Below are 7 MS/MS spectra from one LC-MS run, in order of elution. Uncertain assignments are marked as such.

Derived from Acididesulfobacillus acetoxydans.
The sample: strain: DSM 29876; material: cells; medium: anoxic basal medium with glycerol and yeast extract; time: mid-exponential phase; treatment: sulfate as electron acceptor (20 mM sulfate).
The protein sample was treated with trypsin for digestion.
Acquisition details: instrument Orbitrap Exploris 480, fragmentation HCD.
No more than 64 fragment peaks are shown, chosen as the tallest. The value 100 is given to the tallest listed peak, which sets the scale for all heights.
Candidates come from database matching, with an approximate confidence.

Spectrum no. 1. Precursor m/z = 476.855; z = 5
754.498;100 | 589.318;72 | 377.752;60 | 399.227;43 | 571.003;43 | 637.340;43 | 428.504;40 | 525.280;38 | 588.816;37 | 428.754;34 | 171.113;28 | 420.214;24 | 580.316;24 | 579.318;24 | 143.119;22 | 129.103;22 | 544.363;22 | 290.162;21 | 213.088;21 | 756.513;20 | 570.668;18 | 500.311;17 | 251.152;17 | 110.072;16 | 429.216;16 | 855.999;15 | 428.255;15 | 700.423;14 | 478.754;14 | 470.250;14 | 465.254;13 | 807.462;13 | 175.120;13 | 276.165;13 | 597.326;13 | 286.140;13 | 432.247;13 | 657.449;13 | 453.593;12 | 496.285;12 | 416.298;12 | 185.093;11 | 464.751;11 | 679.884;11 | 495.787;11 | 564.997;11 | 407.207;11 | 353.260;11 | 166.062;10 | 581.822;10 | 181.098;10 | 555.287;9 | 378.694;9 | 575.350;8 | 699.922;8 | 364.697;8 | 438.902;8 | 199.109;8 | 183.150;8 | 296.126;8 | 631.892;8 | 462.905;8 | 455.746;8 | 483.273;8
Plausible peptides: unassigned

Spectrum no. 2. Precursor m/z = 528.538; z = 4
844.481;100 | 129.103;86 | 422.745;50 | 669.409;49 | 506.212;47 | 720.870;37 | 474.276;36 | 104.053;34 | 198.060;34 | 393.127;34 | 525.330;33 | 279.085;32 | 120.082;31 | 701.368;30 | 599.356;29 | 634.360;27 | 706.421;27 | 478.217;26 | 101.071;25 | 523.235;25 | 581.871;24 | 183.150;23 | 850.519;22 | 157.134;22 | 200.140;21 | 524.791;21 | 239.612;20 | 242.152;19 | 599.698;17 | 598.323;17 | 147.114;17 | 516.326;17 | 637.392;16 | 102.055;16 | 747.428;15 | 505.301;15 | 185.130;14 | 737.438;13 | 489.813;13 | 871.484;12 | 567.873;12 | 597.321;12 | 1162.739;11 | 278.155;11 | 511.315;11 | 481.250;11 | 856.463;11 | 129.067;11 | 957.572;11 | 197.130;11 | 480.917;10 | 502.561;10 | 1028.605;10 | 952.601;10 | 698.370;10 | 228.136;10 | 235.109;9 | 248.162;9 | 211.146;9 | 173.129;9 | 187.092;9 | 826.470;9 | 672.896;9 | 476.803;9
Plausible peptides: {"RPEKVIGMHFMNPVPVMK as its M+1 isotope": "likely"}
Ion assignments:
844.481;100 ? | 129.103;86 y(1)-H2O | 422.745;50 ? | 669.409;49 ? | 506.212;47 ? | 720.870;37 b(12)²⁺ | 474.276;36 y(4) | 104.053;34 imm(M) | 198.060;34 ? | 393.127;34 ? | 525.330;33 ? | 279.085;32 ? | 120.082;31 imm(F) | 701.368;30 ? | 599.356;29 ? | 634.360;27 ? | 706.421;27 b(6)-NH3 | 478.217;26 ? | 101.071;25 ? | 523.235;25 ? | 581.871;24 ? | 183.150;23 ? | 850.519;22 ? | 157.134;22 ? | 200.140;21 ? | 524.791;21 b(9)²⁺ | 239.612;20 ? | 242.152;19 ? | 599.698;17 ? | 598.323;17 b(10)²⁺ | 147.114;17 y(1) | 516.326;17 ? | 637.392;16 ? | 102.055;16 imm(E) | 747.428;15 ? | 505.301;15 ? | 185.130;14 ? | 737.438;13 ? | 489.813;13 ? | 871.484;12 ? | 567.873;12 ? | 597.321;12 ? | 1162.739;11 ? | 278.155;11 y(2) | 511.315;11 ? | 481.250;11 b(12)³⁺ M+1 | 856.463;11 ? | 129.067;11 ? | 957.572;11 ? | 197.130;11 ? | 480.917;10 b(12)³⁺ | 502.561;10 ? | 1028.605;10 ? | 952.601;10 ? | 698.370;10 ? | 228.136;10 ? | 235.109;9 ? | 248.162;9 ? | 211.146;9 ? | 173.129;9 ? | 187.092;9 ? | 826.470;9 ? | 672.896;9 ? | 476.803;9 ?

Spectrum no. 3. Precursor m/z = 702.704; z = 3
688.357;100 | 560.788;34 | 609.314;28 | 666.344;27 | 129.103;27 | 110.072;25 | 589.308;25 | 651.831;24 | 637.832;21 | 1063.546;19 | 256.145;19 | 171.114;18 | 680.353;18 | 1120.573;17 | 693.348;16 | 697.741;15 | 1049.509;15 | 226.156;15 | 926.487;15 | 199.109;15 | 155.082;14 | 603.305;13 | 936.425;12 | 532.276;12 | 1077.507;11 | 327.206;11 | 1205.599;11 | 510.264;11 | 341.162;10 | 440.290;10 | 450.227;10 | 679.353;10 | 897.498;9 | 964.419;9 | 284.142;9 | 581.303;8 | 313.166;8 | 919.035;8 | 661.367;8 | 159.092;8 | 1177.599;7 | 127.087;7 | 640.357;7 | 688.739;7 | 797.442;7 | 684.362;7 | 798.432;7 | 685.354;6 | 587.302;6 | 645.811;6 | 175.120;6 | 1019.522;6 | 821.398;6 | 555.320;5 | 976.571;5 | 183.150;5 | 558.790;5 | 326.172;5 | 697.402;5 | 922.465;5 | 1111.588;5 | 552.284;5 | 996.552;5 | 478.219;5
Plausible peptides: {"M[Oxidation]YKLTMPLDVGSLHLTNR as its M+1 isotope": "likely", "MYKLTM[Oxidation]PLDVGSLHLTNR as its M+1 isotope": "unlikely"}
Ion assignments, taking the likeliest candidate:
688.357;100 ? | 560.788;34 ? | 609.314;28 ? | 666.344;27 ? | 129.103;27 ? | 110.072;25 imm(H) | 589.308;25 ? | 651.831;24 ? | 637.832;21 ? | 1063.546;19 ? | 256.145;19 ? | 171.114;18 ? | 680.353;18 ? | 1120.573;17 ? | 693.348;16 ? | 697.741;15 ? | 1049.509;15 ? | 226.156;15 ? | 926.487;15 ? | 199.109;15 ? | 155.082;14 ? | 603.305;13 ? | 936.425;12 ? | 532.276;12 ? | 1077.507;11 ? | 327.206;11 ? | 1205.599;11 ? | 510.264;11 ? | 341.162;10 ? | 440.290;10 ? | 450.227;10 ? | 679.353;10 ? | 897.498;9 y(8) | 964.419;9 ? | 284.142;9 ? | 581.303;8 ? | 313.166;8 ? | 919.035;8 ? | 661.367;8 y(12)²⁺ | 159.092;8 ? | 1177.599;7 ? | 127.087;7 ? | 640.357;7 y(5) | 688.739;7 ? | 797.442;7 ? | 684.362;7 ? | 798.432;7 ? | 685.354;6 ? | 587.302;6 ? | 645.811;6 ? | 175.120;6 y(1) | 1019.522;6 ? | 821.398;6 ? | 555.320;5 ? | 976.571;5 ? | 183.150;5 ? | 558.790;5 ? | 326.172;5 ? | 697.402;5 ? | 922.465;5 ? | 1111.588;5 y(10) | 552.284;5 b(4) | 996.552;5 y(9) | 478.219;5 ?

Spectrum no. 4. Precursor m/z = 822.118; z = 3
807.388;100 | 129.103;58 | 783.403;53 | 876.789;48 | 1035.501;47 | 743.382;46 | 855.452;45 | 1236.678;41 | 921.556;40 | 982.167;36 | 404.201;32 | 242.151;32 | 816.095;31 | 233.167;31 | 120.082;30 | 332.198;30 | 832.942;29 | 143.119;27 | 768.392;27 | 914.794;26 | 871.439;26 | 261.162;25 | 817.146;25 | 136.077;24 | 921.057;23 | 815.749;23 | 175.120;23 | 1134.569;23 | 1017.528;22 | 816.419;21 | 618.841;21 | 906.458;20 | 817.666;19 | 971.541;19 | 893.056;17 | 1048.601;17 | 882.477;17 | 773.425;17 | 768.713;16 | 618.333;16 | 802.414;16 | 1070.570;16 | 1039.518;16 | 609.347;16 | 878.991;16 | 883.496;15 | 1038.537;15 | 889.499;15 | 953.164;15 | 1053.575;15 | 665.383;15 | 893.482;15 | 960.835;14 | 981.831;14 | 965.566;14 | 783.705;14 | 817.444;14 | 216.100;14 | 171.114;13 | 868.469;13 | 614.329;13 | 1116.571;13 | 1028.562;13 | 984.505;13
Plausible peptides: {"IFALTGKVNNTGLVEVPM[Oxidation]GMSLR as its M+1 isotope": "possible", "IFALTGKVNNTGLVEVPMGM[Oxidation]SLR as its M+1 isotope": "possible"}
Ion assignments, taking the likeliest candidate:
807.388;100 y(7) | 129.103;58 ? | 783.403;53 ? | 876.789;48 ? | 1035.501;47 y(9) | 743.382;46 ? | 855.452;45 ? | 1236.678;41 ? | 921.556;40 ? | 982.167;36 ? | 404.201;32 y(7)²⁺ | 242.151;32 ? | 816.095;31 ? | 233.167;31 a(2) | 120.082;30 imm(F) | 332.198;30 b(3) | 832.942;29 ? | 143.119;27 ? | 768.392;27 ? | 914.794;26 ? | 871.439;26 ? | 261.162;25 b(2) | 817.146;25 ? | 136.077;24 ? | 921.057;23 ? | 815.749;23 ? | 175.120;23 y(1) | 1134.569;23 y(10) | 1017.528;22 ? | 816.419;21 ? | 618.841;21 ? | 906.458;20 y(8) | 817.666;19 ? | 971.541;19 ? | 893.056;17 ? | 1048.601;17 ? | 882.477;17 ? | 773.425;17 ? | 768.713;16 ? | 618.333;16 ? | 802.414;16 ? | 1070.570;16 y(10)-CH4SO | 1039.518;16 ? | 609.347;16 ? | 878.991;16 ? | 883.496;15 ? | 1038.537;15 ? | 889.499;15 ? | 953.164;15 ? | 1053.575;15 ? | 665.383;15 b(13)²⁺ | 893.482;15 ? | 960.835;14 ? | 981.831;14 ? | 965.566;14 ? | 783.705;14 ? | 817.444;14 ? | 216.100;14 ? | 171.114;13 ? | 868.469;13 ? | 614.329;13 ? | 1116.571;13 ? | 1028.562;13 ? | 984.505;13 ?

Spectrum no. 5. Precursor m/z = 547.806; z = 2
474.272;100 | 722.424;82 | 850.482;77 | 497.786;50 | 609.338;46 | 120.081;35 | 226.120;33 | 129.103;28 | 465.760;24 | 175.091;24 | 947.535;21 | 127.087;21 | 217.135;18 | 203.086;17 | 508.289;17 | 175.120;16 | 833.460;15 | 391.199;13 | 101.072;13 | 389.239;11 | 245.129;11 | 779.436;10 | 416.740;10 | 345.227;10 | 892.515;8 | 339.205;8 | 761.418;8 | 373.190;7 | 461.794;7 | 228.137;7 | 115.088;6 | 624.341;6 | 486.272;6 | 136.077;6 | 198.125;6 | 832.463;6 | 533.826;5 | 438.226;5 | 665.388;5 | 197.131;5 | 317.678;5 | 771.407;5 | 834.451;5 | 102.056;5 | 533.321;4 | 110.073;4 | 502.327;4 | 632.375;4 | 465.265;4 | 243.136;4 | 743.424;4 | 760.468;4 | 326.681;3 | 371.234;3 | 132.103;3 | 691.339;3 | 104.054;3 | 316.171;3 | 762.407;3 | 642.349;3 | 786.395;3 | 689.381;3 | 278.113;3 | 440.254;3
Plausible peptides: {"FPQLTYGIR": "confident"}
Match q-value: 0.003
Ion assignments:
474.272;100 y(8)²⁺ | 722.424;82 y(6) | 850.482;77 y(7) | 497.786;50 ? | 609.338;46 y(5) | 120.081;35 imm(F) | 226.120;33 PQ internal | 129.103;28 ? | 465.760;24 y(8)-NH3²⁺ | 175.091;24 ? | 947.535;21 y(8) | 127.087;21 ? | 217.135;18 a(2) | 203.086;17 ? | 508.289;17 y(4) | 175.120;16 y(1) | 833.460;15 y(7)-NH3 | 391.199;13 ? | 101.072;13 imm(Q) | 389.239;11 ? | 245.129;11 b(2) | 779.436;10 ? | 416.740;10 y(7)-H2O²⁺ | 345.227;10 y(3) | 892.515;8 ? | 339.205;8 PQL internal | 761.418;8 ? | 373.190;7 b(3) | 461.794;7 ? | 228.137;7 ? | 115.088;6 ? | 624.341;6 ? | 486.272;6 b(4) | 136.077;6 imm(Y) | 198.125;6 PQ-CO internal | 832.463;6 y(7)-H2O | 533.826;5 ? | 438.226;5 ? | 665.388;5 ? | 197.131;5 ? | 317.678;5 ? | 771.407;5 ? | 834.451;5 ? | 102.056;5 ? | 533.321;4 ? | 110.073;4 ? | 502.327;4 ? | 632.375;4 ? | 465.265;4 y(8)-H2O²⁺ | 243.136;4 ? | 743.424;4 ? | 760.468;4 ? | 326.681;3 ? | 371.234;3 ? | 132.103;3 ? | 691.339;3 ? | 104.054;3 ? | 316.171;3 ? | 762.407;3 ? | 642.349;3 ? | 786.395;3 ? | 689.381;3 ? | 278.113;3 ? | 440.254;3 PQLT internal

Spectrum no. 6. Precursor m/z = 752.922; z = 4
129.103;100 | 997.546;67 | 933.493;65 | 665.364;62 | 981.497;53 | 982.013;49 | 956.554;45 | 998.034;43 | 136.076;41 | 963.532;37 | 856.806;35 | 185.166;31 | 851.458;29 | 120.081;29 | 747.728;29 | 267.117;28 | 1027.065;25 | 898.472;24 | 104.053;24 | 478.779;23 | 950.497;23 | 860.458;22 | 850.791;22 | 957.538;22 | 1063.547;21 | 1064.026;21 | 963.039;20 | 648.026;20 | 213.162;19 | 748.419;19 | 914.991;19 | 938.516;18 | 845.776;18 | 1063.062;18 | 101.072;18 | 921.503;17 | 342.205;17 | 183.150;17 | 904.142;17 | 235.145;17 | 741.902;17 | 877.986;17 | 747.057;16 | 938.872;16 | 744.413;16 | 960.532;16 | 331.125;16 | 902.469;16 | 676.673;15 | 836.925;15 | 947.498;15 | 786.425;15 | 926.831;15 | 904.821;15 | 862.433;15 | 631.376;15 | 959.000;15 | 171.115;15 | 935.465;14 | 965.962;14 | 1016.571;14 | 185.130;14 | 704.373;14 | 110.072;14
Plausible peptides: {"IVEVPVGEALIGRVVNALGQPIDGKGEIK plus a calcium ion in place of two protons (+37.947 Da), site not determined": "possible"}
Ion assignments:
129.103;100 y(1)-H2O | 997.546;67 ? | 933.493;65 ? | 665.364;62 ? | 981.497;53 ? | 982.013;49 ? | 956.554;45 y(9) | 998.034;43 ? | 136.076;41 ? | 963.532;37 b(19)²⁺ M+1 | 856.806;35 y(25)³⁺ | 185.166;31 a(2) | 851.458;29 ? | 120.081;29 ? | 747.728;29 ? | 267.117;28 ? | 1027.065;25 b(20)²⁺ | 898.472;24 ? | 104.053;24 ? | 478.779;23 y(9)²⁺ | 950.497;23 ? | 860.458;22 ? | 850.791;22 ? | 957.538;22 ? | 1063.547;21 ? | 1064.026;21 ? | 963.039;20 b(19)²⁺ | 648.026;20 ? | 213.162;19 b(2) | 748.419;19 precursor-H2O⁴⁺ | 914.991;19 ? | 938.516;18 ? | 845.776;18 ? | 1063.062;18 ? | 101.072;18 imm(Q) | 921.503;17 ? | 342.205;17 b(3) | 183.150;17 ? | 904.142;17 ? | 235.145;17 ? | 741.902;17 ? | 877.986;17 b(17)²⁺ | 747.057;16 ? | 938.872;16 ? | 744.413;16 ? | 960.532;16 ? | 331.125;16 ? | 902.469;16 ? | 676.673;15 ? | 836.925;15 ? | 947.498;15 ? | 786.425;15 ? | 926.831;15 ? | 904.821;15 ? | 862.433;15 ? | 631.376;15 ? | 959.000;15 ? | 171.115;15 ? | 935.465;14 ? | 965.962;14 ? | 1016.571;14 ? | 185.130;14 ? | 704.373;14 ? | 110.072;14 ?

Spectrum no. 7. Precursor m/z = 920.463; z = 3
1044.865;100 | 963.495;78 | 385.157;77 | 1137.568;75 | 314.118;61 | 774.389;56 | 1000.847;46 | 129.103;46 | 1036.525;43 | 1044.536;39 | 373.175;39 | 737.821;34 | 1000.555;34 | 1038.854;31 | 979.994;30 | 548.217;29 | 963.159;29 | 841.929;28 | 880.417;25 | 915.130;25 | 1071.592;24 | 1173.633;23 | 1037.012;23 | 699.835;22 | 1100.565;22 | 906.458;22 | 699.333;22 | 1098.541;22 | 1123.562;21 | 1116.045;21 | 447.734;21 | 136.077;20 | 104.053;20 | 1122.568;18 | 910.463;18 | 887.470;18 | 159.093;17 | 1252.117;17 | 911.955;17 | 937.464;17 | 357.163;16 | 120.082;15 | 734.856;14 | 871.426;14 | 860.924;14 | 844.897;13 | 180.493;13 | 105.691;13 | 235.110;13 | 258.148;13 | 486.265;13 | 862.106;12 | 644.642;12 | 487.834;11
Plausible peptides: {"TGVDLPELDVPGQDLTALLPEEMLR with a potassium ion in place of a proton (+37.956 Da) (unlocalised)": "possible"}
Ion assignments:
1044.865;100 ? | 963.495;78 ? | 385.157;77 ? | 1137.568;75 y(20)²⁺ | 314.118;61 ? | 774.389;56 y(6) | 1000.847;46 ? | 129.103;46 ? | 1036.525;43 ? | 1044.536;39 ? | 373.175;39 b(4) | 737.821;34 ? | 1000.555;34 y(8) | 1038.854;31 ? | 979.994;30 ? | 548.217;29 ? | 963.159;29 ? | 841.929;28 ? | 880.417;25 ? | 915.130;25 ? | 1071.592;24 y(9) | 1173.633;23 ? | 1037.012;23 ? | 699.835;22 ? | 1100.565;22 ? | 906.458;22 ? | 699.333;22 ? | 1098.541;22 ? | 1123.562;21 ? | 1116.045;21 ? | 447.734;21 ? | 136.077;20 ? | 104.053;20 imm(M) | 1122.568;18 ? | 910.463;18 y(16)²⁺ | 887.470;18 y(7) | 159.093;17 ? | 1252.117;17 ? | 911.955;17 ? | 937.464;17 ? | 357.163;16 ? | 120.082;15 ? | 734.856;14 ? | 871.426;14 ? | 860.924;14 y(15)²⁺ | 844.897;13 ? | 180.493;13 ? | 105.691;13 ? | 235.110;13 ? | 258.148;13 b(3) | 486.265;13 b(5) | 862.106;12 ? | 644.642;12 ? | 487.834;11 ?